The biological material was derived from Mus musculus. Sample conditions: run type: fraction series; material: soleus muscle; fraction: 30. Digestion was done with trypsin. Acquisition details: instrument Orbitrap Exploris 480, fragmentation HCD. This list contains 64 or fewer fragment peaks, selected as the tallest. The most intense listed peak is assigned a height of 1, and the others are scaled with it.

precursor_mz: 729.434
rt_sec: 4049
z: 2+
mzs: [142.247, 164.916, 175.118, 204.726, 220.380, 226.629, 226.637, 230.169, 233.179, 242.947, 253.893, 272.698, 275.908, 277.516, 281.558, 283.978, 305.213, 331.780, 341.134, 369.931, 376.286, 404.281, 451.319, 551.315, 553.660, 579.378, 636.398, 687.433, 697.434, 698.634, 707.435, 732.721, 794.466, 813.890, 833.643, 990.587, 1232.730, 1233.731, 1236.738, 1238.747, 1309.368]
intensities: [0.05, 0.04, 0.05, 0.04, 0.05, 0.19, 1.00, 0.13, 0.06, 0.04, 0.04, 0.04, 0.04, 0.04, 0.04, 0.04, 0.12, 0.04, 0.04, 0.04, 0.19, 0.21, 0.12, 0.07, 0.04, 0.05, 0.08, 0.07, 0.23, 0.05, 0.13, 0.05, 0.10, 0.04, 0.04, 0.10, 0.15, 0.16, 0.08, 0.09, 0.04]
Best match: (+304.21)-VM(+15.99)LSAGQK(+304.21) (prob. 99%)
Theoretical neutral mass: 1456.8569 Da
Explained intensity: 35%
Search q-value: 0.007
Measured neutral mass: 1456.853 Da
Order not shown by the fragments: none
Interpreted peaks: [(305.213, "tag ion"), (376.286, "a1"), (404.281, "b1"), (451.319, "y1"), (551.315, "b2"), (579.378, "y2"), (636.398, "y3"), (687.433, "b4-CH4SO"), (697.434, "p-CH4SO++"), (707.435, "y4"), (794.466, "y5"), (990.587, "y7-CH4SO")]